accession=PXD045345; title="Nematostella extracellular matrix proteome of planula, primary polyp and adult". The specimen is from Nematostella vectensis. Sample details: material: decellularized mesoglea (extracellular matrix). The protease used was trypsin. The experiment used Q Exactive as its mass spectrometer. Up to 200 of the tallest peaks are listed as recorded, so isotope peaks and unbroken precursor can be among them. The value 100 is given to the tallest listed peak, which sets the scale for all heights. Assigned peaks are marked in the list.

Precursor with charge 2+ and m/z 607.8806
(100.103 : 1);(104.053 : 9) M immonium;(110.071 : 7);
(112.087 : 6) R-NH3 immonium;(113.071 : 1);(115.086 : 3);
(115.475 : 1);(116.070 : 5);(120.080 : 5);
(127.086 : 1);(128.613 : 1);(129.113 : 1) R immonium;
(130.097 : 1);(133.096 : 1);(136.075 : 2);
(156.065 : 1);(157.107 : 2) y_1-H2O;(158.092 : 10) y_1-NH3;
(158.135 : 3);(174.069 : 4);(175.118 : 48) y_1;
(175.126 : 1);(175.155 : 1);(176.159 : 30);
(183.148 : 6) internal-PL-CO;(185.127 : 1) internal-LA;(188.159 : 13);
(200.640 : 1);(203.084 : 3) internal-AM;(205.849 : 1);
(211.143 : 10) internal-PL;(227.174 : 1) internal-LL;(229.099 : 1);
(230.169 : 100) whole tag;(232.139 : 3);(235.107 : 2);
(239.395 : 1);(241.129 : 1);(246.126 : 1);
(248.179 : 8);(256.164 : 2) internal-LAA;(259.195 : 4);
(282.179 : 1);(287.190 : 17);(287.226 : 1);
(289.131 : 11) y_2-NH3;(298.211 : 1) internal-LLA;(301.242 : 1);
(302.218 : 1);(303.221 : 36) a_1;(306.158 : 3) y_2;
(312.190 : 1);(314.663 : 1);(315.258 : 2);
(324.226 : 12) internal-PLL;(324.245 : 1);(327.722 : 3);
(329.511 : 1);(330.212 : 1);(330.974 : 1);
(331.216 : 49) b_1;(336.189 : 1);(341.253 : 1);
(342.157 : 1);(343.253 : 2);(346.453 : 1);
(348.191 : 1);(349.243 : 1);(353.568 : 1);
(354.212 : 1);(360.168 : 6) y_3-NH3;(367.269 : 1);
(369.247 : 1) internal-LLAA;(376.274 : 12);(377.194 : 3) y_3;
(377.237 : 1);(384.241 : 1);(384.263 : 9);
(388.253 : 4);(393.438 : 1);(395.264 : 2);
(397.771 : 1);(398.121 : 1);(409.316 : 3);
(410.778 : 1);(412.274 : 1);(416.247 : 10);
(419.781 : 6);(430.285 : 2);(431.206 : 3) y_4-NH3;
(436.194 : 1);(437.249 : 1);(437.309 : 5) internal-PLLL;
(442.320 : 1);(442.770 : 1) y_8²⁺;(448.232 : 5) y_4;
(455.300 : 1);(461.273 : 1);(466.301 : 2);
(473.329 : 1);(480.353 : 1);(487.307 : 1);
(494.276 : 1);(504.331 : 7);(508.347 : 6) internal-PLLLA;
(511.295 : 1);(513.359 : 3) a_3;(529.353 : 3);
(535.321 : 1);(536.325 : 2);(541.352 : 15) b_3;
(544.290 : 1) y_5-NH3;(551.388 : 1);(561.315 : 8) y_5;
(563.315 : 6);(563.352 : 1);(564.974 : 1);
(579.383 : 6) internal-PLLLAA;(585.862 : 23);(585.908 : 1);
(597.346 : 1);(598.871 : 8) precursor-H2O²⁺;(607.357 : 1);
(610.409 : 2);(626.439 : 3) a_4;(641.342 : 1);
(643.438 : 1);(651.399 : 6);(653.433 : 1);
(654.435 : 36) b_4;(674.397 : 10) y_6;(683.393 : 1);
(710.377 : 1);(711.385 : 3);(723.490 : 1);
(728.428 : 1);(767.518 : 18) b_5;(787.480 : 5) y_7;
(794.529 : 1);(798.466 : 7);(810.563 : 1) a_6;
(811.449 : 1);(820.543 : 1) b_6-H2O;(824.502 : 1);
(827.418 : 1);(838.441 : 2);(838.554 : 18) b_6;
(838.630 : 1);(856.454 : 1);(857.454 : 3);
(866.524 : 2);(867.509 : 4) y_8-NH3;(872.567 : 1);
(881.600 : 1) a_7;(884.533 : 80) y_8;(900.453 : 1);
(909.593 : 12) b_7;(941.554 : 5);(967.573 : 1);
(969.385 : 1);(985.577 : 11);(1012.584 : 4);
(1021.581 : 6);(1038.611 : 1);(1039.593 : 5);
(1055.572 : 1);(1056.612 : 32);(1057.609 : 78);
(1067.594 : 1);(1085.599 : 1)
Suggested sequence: [TMT6plex]-TPLLLAAMR [90%]
Mods: a TMT 6/10/11-plex tag on the N-terminus
Molecular formula: C52[13C]4H100N13[15N]O13S
Matched intensity: 56%
Bond coverage: 8 of 8
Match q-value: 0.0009
Source protein: Uncharacterized protein (NEMVEDRAFT_v1g210636, A7SDL0)
Location: 213-221
Neutral mass: 1213.747 Da
Order taken from the database: none